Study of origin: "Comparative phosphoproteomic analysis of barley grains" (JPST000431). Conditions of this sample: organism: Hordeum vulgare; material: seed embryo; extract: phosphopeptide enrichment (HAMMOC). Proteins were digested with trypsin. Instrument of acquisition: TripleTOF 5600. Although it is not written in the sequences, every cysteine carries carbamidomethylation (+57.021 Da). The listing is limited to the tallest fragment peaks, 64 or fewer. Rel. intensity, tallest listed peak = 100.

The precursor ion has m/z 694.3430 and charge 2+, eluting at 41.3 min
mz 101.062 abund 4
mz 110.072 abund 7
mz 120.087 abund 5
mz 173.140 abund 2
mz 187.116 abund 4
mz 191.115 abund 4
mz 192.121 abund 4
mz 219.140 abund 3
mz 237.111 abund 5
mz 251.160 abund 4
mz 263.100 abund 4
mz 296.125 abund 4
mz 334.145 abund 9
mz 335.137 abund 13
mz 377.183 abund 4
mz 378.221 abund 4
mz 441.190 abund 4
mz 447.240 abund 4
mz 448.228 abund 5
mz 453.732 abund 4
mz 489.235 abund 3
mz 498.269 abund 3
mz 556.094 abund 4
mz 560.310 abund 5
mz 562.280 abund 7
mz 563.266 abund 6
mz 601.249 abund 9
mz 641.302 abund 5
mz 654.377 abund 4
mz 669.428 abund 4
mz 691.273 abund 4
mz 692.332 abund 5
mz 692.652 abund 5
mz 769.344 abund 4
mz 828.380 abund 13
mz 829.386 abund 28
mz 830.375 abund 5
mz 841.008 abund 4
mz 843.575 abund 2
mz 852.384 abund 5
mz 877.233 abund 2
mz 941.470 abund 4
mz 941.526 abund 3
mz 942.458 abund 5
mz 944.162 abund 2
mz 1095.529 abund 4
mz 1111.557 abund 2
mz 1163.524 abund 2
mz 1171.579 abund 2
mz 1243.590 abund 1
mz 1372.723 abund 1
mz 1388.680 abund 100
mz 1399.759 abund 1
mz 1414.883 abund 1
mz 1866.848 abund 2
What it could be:
  AFDLLHEGGCLR (0.90)
Formula: C60H94N18O18S | Precursor mass error: +0.0 ppm | Intensity explained: 15% | Bonds covered: 5 of 11 | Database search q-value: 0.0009 | Order not shown by the fragments: A1-D3, H6-E7, C10-R12
Labelled peaks:
mz,ion
448.228,y3
562.280,y5
828.380,y7
941.470,y8
334.145,b3
560.310,b5
191.115,a2
110.072,imm(H)